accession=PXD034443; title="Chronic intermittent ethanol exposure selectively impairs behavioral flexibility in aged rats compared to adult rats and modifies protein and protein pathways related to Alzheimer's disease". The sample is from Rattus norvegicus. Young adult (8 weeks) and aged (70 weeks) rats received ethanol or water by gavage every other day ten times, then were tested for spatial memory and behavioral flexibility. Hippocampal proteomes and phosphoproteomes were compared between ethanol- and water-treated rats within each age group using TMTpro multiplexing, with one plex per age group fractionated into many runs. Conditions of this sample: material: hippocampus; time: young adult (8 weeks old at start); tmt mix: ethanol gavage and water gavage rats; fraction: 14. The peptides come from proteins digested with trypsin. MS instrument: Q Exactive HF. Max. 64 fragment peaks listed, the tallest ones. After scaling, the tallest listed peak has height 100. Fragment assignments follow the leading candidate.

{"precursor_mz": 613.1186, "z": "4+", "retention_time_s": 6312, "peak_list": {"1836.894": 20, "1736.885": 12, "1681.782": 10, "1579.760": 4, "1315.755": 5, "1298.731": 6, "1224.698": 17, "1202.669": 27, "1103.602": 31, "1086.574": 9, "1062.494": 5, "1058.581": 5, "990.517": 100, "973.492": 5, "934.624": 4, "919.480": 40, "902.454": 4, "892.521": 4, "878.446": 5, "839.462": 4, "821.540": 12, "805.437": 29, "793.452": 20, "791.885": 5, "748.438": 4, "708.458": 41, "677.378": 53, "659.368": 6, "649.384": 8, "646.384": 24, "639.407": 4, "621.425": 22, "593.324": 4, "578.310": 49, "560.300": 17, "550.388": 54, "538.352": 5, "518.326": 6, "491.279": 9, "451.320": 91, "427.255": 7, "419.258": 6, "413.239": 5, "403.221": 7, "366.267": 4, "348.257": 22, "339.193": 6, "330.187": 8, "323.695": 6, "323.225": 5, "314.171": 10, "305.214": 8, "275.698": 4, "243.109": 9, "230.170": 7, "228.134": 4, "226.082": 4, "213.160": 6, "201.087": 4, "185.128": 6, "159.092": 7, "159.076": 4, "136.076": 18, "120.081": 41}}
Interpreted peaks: y1 451.32, y2 550.39, y2^2+ 275.70, y3 621.43, y4 708.46, y5 821.54, y6 934.62, b2 491.28, b3 578.31, b4 677.38, b5 805.44, b6 919.48, b7 990.52, b8 1103.60, b9 1202.67, b10 1315.76, b3-H2O 560.30, b4-H2O 659.37, b6-NH3 902.45, b7-NH3 973.49, b8-NH3 1086.57, b10-NH3 1298.73, a4 649.38, internal SA 159.08, internal AL 185.13, internal AE 201.09, internal LV 213.16, internal VQ 228.13, internal QN 243.11, internal LAE 314.17, internal VLAE 413.24, internal LAEL 427.26, cleaved tag 305.21
Sequence: [TMTpro]-GESVQNALVLAELLSAVK[TMTpro] - near certain
Modifications: a TMTpro tag on the N-terminus and a TMTpro tag on K18; Precursor mass error: +0.2 ppm; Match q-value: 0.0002; Measured neutral mass: 2448.445 Da; Residues the ladder does not order: G1-E2, A11-E12